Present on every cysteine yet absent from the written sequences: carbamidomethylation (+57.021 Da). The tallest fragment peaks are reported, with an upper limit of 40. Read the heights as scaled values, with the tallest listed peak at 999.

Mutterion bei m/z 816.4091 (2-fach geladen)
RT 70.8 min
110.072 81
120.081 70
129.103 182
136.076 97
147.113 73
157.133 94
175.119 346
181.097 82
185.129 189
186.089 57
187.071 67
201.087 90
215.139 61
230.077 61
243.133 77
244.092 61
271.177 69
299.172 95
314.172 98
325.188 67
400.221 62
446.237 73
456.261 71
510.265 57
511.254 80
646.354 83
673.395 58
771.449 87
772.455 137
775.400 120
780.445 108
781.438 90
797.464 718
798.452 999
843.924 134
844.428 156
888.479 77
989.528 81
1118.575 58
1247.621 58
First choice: unassigned

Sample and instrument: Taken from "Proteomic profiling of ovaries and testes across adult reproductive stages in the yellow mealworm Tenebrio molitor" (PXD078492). Source species: Tenebrio molitor. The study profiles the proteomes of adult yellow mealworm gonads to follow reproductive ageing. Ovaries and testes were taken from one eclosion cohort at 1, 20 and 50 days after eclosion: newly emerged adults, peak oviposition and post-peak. The sample: material: ovary; time: 1 days post-eclosion. Peptides were produced with trypsin as the protease. MS instrument: Q Exactive HF | fragmentation: HCD.